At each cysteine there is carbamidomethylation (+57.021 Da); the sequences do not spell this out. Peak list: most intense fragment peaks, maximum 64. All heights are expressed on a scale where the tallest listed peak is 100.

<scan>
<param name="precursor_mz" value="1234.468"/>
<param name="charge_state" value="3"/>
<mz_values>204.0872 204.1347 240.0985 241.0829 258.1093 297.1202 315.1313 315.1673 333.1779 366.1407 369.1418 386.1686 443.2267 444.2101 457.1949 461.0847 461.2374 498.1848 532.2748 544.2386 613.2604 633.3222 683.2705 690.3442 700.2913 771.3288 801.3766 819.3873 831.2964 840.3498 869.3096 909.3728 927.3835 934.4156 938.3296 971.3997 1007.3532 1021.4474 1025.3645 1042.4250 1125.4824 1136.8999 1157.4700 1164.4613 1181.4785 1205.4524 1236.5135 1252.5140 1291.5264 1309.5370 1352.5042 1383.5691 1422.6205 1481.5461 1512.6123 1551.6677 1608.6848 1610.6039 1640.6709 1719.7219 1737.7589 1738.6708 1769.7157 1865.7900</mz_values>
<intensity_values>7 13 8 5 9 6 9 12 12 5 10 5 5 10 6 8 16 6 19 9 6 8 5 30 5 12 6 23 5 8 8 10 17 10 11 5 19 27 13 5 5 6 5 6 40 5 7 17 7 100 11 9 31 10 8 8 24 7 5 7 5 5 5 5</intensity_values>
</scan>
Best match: KEGGGDS(+79.97)SASS(+79.97)PTEEEQEQGEIGACSDEGTAQEGK 35%; or KEGGGDS(+79.97)SAS(+79.97)SPTEEEQEQGEIGACSDEGTAQEGK 35%; or KEGGGDSS(+79.97)AS(+79.97)SPTEEEQEQGEIGACSDEGTAQEGK 15%; or KEGGGDSS(+79.97)ASS(+79.97)PTEEEQEQGEIGACSDEGTAQEGK 10%
The site of the modification is ambiguous.
Peak assignments for the first candidate: y13 (1309.5370), y11 (1181.4785), y14 (1422.6205), y7 (690.3442), y10 (1021.4474), y16 (1608.6848), y8 (819.3873), y5 (532.2748), y12 (1252.5140), y4 (461.2374), y2 (204.1347), b11-H3PO4 (1025.3645), y3 (333.1779), b9-H3PO4 (771.3288), b3 (315.1673), b14-H3PO4 (1352.5042), b10-H2O (938.3296), y4-NH3 (444.2101), y9 (934.4156), b15-H3PO4 (1481.5461), int. EQG (315.1313), b6 (544.2386), int. EQ (258.1093), b9 (869.3096), y15 (1551.6677), y6 (633.3222), int. EQ-H2O (240.0985), y13-H2O (1291.5264), y17-NH3 (1719.7219), b16-H3PO4 (1610.6039), b7-H3PO4 (613.2604), y11-NH3 (1164.4613), int. EQG-H2O (297.1202), int. PTEE (457.1949), y8-H2O (801.3766), b8-H3PO4 (700.2913), y4-H2O (443.2267), y18 (1865.7900), b9-H3PO4++ (386.1686)

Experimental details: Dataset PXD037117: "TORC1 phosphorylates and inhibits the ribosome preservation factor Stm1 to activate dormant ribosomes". Species listed for the study: Saccharomyces cerevisiae and Homo sapiens. Experimental condition: extract: phosphopeptides (Fe(III)-IMAC enrichment). Data were collected on Orbitrap Fusion Lumos.